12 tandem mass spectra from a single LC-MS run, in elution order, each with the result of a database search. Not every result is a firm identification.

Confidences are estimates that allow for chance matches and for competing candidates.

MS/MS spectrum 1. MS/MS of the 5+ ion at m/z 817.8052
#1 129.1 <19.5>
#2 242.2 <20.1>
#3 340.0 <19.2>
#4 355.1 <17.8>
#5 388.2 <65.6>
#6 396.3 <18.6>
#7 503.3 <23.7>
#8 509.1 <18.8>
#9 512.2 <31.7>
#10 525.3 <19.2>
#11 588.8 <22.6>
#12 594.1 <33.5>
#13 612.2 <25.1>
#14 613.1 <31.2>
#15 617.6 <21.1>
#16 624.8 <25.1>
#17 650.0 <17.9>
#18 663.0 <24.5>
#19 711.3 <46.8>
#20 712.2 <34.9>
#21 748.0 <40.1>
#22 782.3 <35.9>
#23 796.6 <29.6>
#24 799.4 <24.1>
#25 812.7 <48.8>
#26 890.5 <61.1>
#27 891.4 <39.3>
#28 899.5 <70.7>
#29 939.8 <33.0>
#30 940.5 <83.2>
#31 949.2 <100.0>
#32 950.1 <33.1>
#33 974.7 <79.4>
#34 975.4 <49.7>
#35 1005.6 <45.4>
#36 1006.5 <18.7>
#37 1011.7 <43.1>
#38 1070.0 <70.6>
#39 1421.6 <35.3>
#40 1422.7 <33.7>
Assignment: SSAHEIKDLHDNFTDSVLQPTISQPNQNSVAVSHPSGK
ID confidence: very likely
Other possibilities: none close
Theoretical neutral mass: 4083.9886 Da; Matched intensity: 53%; Backbone bonds with an ion: 14 of 37; Observed mass: 4083.990 Da
Fragment assignments: y_4 at 388.2, y_5 at 525.3, y_6 at 612.2, y_7 at 711.3, y_8 at 782.3, y_13²⁺ at 663.0, y_14 at 1421.6, y_19²⁺ at 974.7, y_19³⁺ at 650.0, b_5 at 512.2, b_11²⁺ at 617.6, b_13²⁺ at 748.0, b_16²⁺ at 899.5, b_17²⁺ at 949.2, b_18²⁺ at 1005.6, b_19²⁺ at 1070.0, y_1-H2O at 129.1, a_4 at 355.1, y_14 M+1 at 1422.7

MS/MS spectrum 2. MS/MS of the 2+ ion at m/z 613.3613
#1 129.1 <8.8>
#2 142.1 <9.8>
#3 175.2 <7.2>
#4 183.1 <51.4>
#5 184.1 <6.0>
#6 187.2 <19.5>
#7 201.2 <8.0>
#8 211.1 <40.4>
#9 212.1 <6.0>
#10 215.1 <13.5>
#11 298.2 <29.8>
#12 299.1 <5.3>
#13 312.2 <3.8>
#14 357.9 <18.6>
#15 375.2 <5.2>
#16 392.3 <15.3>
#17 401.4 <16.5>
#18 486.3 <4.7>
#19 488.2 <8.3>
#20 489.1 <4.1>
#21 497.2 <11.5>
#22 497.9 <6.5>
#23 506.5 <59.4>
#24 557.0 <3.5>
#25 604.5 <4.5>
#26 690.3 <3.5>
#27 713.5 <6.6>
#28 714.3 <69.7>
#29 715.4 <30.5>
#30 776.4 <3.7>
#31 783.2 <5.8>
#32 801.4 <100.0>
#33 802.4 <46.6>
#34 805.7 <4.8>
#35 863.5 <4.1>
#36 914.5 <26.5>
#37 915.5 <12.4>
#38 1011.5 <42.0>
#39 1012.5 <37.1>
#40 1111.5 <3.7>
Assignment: LTPLSPEIISR
ID confidence: near certain
Other possibilities: none close
Theoretical neutral mass: 1224.7078 Da; Matched intensity: 68%; Backbone bonds with an ion: 8 of 10; Observed mass: 1224.708 Da
Fragment assignments: y_1 at 175.2, y_3 at 375.2, y_4 at 488.2, y_6 at 714.3, y_6²⁺ at 357.9, y_7 at 801.4, y_7²⁺ at 401.4, y_8 at 914.5, y_9 at 1011.5, y_9²⁺ at 506.5, y_10²⁺ at 557.0, b_2 at 215.1, b_3 at 312.2, y_7-H2O at 783.2, y_7-H2O²⁺ at 392.3, y_9-H2O²⁺ at 497.2, a_2 at 187.2, prec-H2O²⁺ at 604.5, y_6 M+1 at 715.4, y_7 M+1 at 802.4, y_8 M+1 at 915.5

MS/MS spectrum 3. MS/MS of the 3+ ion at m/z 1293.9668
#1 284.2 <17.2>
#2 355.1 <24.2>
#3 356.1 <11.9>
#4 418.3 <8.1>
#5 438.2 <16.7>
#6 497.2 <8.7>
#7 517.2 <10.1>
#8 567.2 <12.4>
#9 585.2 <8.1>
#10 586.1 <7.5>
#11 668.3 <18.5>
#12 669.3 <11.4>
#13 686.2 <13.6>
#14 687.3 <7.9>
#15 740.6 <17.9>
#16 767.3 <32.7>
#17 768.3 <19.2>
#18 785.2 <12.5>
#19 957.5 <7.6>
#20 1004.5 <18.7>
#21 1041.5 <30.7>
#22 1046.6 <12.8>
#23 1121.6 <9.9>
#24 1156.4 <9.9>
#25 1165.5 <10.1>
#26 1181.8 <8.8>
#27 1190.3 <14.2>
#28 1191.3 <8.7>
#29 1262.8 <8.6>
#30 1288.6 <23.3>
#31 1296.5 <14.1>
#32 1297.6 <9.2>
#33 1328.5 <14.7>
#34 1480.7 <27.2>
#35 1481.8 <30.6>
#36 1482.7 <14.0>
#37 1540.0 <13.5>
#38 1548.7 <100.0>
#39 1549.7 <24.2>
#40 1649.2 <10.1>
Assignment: PGEATETVPAAEQELHQPQVESAPSPSAPAEGAVVAEAK
ID confidence: very likely
Other possibilities: none close
Theoretical neutral mass: 3878.8810 Da; Matched intensity: 64%; Backbone bonds with an ion: 13 of 38; Observed mass: 3878.879 Da
Fragment assignments: y_4 at 418.3, y_5 at 517.2, y_11 at 1041.5, y_14 at 1296.5, y_16 at 1480.7, y_22²⁺ at 1046.6, y_31²⁺ at 1548.7, b_3 at 284.2, b_4 at 355.1, b_6 at 585.2, b_7 at 686.2, b_8 at 785.2, b_21²⁺ at 1121.6, b_22²⁺ at 1165.5, b_5-H2O at 438.2, b_6-H2O at 567.2, b_7-H2O at 668.3, b_8-H2O at 767.3, b_8-H2O M+1 at 768.3, y_14 M+1 at 1297.6, y_16 M+1 at 1481.8

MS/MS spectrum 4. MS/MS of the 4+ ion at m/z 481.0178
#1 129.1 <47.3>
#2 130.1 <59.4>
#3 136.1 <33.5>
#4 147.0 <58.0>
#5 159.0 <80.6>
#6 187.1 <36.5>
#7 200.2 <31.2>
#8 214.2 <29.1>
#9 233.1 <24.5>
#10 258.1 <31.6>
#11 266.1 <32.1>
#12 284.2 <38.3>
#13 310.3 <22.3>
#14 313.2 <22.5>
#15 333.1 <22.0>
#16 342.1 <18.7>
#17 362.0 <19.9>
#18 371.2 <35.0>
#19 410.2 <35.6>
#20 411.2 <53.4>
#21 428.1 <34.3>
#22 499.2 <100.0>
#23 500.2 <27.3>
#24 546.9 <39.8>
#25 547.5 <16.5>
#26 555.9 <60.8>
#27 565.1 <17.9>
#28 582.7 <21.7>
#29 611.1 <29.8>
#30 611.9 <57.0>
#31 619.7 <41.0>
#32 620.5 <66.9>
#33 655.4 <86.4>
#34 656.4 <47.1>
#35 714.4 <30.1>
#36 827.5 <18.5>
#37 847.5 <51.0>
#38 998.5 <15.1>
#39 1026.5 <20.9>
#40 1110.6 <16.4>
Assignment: QLADALAQLSIRDELHK
ID confidence: near certain
Other possibilities: none close
Theoretical neutral mass: 1920.0429 Da; Matched intensity: 44%; Backbone bonds with an ion: 7 of 16; Observed mass: 1920.042 Da
Fragment assignments: y_1 at 147.0, y_2 at 284.2, y_9 at 1110.6, y_9²⁺ at 555.9, y_9³⁺ at 371.2, y_10²⁺ at 619.7, y_11²⁺ at 655.4, b_3 at 313.2, b_4 at 428.1, b_7²⁺ at 342.1, y_1-H2O at 129.1, y_2-H2O at 266.1, y_10-H2O²⁺ at 611.1, a_2 at 214.2, y_8³⁺ or b_7-H2O²⁺ at 333.1, b_5 or y_8²⁺ at 499.2

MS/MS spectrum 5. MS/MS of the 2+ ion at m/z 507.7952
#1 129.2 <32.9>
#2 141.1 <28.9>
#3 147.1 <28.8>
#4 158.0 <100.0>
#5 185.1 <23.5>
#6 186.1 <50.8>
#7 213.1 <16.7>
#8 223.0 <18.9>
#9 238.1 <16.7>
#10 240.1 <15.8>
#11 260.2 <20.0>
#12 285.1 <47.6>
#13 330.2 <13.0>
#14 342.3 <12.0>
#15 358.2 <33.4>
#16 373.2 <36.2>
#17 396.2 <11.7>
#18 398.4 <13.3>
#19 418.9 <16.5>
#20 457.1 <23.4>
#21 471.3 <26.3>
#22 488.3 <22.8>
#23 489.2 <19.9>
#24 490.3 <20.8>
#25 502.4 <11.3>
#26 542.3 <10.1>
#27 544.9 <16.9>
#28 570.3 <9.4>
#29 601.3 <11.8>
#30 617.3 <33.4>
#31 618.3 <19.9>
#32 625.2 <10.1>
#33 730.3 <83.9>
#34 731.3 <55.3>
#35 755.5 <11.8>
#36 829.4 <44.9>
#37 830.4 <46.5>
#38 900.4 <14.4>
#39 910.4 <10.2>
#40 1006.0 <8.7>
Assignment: NAVLEDLLK
ID confidence: near certain
Other possibilities: none close
Theoretical neutral mass: 1013.5757 Da; Matched intensity: 51%; Backbone bonds with an ion: 8 of 8; Observed mass: 1013.576 Da
Fragment assignments: y_1 at 147.1, y_2 at 260.2, y_3 at 373.2, y_4 at 488.3, y_5 at 617.3, y_6 at 730.3, y_7 at 829.4, y_8 at 900.4, b_2 at 186.1, b_3 at 285.1, b_7 at 755.5, y_4-NH3 at 471.3, b_6-NH3 at 625.2, a_2 at 158.0

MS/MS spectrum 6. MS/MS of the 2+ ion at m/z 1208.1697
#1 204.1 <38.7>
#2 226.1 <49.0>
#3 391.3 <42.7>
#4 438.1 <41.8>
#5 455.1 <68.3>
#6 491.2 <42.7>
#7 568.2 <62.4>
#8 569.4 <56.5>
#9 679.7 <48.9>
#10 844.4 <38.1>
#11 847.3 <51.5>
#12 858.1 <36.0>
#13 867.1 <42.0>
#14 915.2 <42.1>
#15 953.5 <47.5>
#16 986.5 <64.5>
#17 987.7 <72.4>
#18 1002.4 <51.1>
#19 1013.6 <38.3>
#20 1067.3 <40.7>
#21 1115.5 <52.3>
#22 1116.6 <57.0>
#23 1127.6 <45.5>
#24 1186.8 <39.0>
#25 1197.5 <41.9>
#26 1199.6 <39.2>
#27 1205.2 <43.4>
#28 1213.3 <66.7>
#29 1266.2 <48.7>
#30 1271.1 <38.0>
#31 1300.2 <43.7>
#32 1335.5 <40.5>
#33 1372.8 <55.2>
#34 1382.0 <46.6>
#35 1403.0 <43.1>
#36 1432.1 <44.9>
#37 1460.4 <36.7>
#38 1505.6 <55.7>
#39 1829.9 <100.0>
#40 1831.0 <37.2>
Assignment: SNLGTIPVQVYGAEPAPIYIKGK
ID confidence: very likely
Other possibilities: none close
Theoretical neutral mass: 2414.3209 Da; Matched intensity: 29%; Backbone bonds with an ion: 7 of 22; Observed mass: 2414.325 Da
Fragment assignments: y_2 at 204.1, y_9 at 986.5, y_10 at 1115.5, y_11 at 1186.8, y_14 at 1505.6, y_16²⁺ at 867.1, y_17 at 1829.9, b_5-H2O at 455.1, b_6-H2O at 568.2, y_17 M+1 at 1831.0

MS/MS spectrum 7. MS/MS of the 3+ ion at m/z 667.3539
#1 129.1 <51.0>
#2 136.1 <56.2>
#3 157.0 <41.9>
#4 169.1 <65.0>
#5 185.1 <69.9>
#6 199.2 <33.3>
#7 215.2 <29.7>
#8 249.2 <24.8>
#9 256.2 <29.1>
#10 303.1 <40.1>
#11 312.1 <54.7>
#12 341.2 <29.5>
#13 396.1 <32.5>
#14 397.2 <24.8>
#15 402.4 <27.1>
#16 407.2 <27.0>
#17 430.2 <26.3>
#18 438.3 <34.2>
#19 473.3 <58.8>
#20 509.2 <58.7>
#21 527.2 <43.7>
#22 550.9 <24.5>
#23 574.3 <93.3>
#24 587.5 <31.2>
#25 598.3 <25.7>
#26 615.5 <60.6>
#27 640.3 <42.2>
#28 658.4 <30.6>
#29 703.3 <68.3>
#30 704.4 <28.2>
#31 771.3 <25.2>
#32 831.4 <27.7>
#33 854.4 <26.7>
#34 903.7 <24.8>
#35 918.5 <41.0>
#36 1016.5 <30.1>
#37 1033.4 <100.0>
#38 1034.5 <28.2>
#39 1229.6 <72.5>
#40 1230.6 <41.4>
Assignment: LAAAMSILPVDSQETAVQR
ID confidence: near certain
Other possibilities: none close
Theoretical neutral mass: 1999.0408 Da; Matched intensity: 57%; Backbone bonds with an ion: 12 of 18; Observed mass: 1999.040 Da
Fragment assignments: y_2 at 303.1, y_3 at 402.4, y_4 at 473.3, y_5 at 574.3, y_6 at 703.3, y_7 at 831.4, y_8 at 918.5, y_9 at 1033.4, y_11 at 1229.6, y_11²⁺ at 615.5, b_2 at 185.1, b_3 at 256.2, b_7 at 658.4, b_8 at 771.3, a_5 at 430.2, a_2 or y_1-H2O at 157.0, b_7-H2O or b_13-H2O²⁺ at 640.3, y_6 M+1 at 704.4, y_9 M+1 at 1034.5, y_11 M+1 at 1230.6

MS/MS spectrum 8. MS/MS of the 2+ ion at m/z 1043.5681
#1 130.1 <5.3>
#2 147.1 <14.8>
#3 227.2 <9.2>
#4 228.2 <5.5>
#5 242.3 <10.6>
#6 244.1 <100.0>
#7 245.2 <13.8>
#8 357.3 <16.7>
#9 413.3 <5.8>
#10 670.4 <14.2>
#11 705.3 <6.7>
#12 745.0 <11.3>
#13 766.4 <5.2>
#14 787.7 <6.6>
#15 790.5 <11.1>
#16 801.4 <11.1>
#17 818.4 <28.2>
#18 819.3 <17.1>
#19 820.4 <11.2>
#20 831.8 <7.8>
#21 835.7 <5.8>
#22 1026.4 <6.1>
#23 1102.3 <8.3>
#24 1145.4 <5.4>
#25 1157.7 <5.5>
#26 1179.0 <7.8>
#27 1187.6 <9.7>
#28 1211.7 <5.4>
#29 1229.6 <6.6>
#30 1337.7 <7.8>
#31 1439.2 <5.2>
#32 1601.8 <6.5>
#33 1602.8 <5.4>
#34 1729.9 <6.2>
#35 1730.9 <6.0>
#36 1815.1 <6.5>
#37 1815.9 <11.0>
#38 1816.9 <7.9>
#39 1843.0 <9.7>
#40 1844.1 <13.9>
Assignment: ARNVTYLPSGQSTLLQLPQ
ID confidence: near certain
Other possibilities: none close
Theoretical neutral mass: 2085.1219 Da; Matched intensity: 64%; Backbone bonds with an ion: 9 of 18; Observed mass: 2085.122 Da
Fragment assignments: y_1 at 147.1, y_2 at 244.1, y_3 at 357.3, b_2 at 228.2, b_6 at 705.3, b_7 at 818.4, b_11 at 1187.6, b_14²⁺ at 745.0, b_15 at 1601.8, b_16 at 1729.9, b_17 at 1843.0, y_1-NH3 at 130.1, y_2-NH3 at 227.2, b_7-NH3 at 801.4, a_4 at 413.3, a_7 at 790.5, a_17 at 1815.1, b_7 M+1 at 819.3, b_15 M+1 at 1602.8, b_16 M+1 at 1730.9

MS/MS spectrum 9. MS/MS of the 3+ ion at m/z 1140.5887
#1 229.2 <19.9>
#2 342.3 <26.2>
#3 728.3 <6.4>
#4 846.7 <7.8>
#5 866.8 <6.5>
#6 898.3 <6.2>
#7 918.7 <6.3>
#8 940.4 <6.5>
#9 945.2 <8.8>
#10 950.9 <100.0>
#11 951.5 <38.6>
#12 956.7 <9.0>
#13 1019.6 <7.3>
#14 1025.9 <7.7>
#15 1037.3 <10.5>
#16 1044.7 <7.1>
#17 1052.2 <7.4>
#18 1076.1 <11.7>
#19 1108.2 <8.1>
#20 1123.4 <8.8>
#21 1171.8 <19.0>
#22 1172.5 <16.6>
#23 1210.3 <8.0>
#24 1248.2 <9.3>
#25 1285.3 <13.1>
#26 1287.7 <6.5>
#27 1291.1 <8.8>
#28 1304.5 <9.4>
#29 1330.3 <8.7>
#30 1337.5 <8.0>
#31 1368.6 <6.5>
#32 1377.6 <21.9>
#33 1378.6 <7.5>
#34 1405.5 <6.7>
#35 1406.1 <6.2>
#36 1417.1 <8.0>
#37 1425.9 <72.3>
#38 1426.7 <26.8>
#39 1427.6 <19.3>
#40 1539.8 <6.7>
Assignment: VEILDPPSGAVPGDRITFQGFPGEPDKELNPK
ID confidence: very likely
Other possibilities: none close
Theoretical neutral mass: 3418.7409 Da; Matched intensity: 58%; Backbone bonds with an ion: 11 of 31; Observed mass: 3418.744 Da
Fragment assignments: y_6 at 728.3, y_8 at 940.4, y_18²⁺ at 1037.3, y_20²⁺ at 1123.4, y_21²⁺ at 1171.8, y_24²⁺ at 1285.3, y_26²⁺ at 1377.6, y_26³⁺ at 918.7, y_27²⁺ at 1425.9, y_27³⁺ at 950.9, y_29²⁺ at 1539.8, b_2 at 229.2, b_3 at 342.3, b_20²⁺ at 1025.9, b_26-H2O²⁺ at 1337.5, y_27-H2O³⁺ or y_27-NH3³⁺ at 945.2, y_27-H2O²⁺ or y_27-NH3²⁺ at 1417.1

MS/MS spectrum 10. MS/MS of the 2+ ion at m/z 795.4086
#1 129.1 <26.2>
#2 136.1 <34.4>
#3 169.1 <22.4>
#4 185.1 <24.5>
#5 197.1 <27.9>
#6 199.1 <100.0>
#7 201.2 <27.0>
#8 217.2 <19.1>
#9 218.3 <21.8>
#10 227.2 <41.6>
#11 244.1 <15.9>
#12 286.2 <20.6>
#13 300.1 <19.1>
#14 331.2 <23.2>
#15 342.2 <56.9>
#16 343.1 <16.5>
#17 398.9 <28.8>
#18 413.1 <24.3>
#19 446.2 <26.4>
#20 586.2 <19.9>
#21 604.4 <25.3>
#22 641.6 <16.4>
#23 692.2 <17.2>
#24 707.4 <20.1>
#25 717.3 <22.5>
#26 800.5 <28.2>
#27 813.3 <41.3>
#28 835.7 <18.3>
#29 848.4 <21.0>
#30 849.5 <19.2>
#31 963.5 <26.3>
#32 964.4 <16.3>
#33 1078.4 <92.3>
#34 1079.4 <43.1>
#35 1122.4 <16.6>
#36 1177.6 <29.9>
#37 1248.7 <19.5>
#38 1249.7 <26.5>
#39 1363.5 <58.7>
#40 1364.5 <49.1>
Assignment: LLDAVDDMLASDIAK
ID confidence: near certain
Other possibilities: none close
Theoretical neutral mass: 1588.8018 Da; Matched intensity: 64%; Backbone bonds with an ion: 11 of 14; Observed mass: 1588.803 Da
Fragment assignments: y_2 at 218.3, y_3 at 331.2, y_4 at 446.2, y_6 at 604.4, y_7 at 717.3, y_8 at 848.4, y_9 at 963.5, y_10 at 1078.4, y_11 at 1177.6, y_12 at 1248.7, y_13 at 1363.5, b_2 at 227.2, b_3 at 342.2, b_4 at 413.1, y_1-H2O at 129.1, y_2-NH3 at 201.2, y_6-H2O at 586.2, a_2 at 199.1, y_9 M+1 at 964.4, y_10 M+1 at 1079.4, y_13 M+1 at 1364.5

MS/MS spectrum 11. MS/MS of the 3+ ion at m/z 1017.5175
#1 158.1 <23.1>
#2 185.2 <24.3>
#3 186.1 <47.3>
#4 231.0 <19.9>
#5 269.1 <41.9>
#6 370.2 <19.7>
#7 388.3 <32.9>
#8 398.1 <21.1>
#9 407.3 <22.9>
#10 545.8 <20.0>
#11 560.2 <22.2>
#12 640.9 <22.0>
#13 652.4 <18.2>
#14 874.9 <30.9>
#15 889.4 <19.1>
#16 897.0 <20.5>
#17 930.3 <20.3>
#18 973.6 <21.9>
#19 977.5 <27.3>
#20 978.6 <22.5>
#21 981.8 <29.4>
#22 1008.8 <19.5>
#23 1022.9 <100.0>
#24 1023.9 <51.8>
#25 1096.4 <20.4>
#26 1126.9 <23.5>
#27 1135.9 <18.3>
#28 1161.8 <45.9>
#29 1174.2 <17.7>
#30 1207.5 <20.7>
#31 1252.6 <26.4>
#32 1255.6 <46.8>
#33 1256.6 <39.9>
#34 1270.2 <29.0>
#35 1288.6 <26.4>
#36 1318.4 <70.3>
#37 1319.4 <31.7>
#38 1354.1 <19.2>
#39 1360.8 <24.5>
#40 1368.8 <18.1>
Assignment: NATEPSEMFPSLPGSHLPLNNPALEFIK
ID confidence: very likely
Other possibilities: none close
Theoretical neutral mass: 3049.5219 Da; Matched intensity: 46%; Backbone bonds with an ion: 9 of 27; Observed mass: 3049.531 Da
Fragment assignments: y_3 at 407.3, y_11 at 1255.6, y_12 at 1368.8, y_17²⁺ at 930.3, y_19²⁺ at 1022.9, y_20²⁺ at 1096.4, y_21²⁺ at 1161.8, y_24²⁺ at 1318.4, b_2 at 186.1, b_4-H2O at 398.1, b_17-H2O²⁺ at 889.4, a_2 at 158.1, b_3-H2O or y_4²⁺ at 269.1, y_11 M+1 at 1256.6

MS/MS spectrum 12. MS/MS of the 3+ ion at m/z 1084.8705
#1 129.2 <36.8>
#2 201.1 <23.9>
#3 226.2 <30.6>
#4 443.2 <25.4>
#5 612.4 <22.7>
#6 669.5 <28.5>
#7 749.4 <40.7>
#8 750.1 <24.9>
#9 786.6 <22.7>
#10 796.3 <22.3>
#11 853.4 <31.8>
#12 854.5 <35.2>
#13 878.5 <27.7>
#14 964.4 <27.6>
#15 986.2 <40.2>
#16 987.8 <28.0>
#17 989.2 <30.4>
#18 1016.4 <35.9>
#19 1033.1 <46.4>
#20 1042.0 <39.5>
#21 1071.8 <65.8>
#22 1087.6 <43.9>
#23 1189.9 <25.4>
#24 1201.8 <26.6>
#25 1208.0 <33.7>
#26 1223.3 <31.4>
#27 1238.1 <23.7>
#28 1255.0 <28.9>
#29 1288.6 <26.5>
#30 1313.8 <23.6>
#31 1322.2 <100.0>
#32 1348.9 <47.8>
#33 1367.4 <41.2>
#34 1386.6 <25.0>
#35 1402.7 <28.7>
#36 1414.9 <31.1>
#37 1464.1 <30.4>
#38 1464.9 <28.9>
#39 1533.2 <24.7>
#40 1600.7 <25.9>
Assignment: QINDLGDRVDKLEQITDEHTTALQEDQK
ID confidence: toss-up
Other possibilities: none close
Observed mass: 3251.590 Da
Fragment assignments: y_12 at 1414.9, b_13²⁺ at 749.4, b_18²⁺ at 1042.0, y_1-H2O at 129.2, y_9-NH3 at 1016.4, b_22-H2O²⁺ at 1238.1, a_4 at 443.2, b_18-H2O²⁺ or y_9 at 1033.1, b_24²⁺ or b_12 at 1367.4

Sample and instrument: The sample was sourced from Xenopus laevis. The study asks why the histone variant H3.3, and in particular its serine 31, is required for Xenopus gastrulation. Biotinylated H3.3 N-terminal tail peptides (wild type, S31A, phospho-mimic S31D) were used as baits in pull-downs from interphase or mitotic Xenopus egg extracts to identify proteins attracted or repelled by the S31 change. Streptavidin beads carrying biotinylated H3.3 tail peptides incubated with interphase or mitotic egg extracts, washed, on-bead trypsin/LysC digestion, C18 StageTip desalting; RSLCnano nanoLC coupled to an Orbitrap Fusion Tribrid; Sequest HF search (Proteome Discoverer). For digestion, trypsin was used. Fragmentation method: HCD. Fragment masses are of low resolution, good to about 0.5 m/z.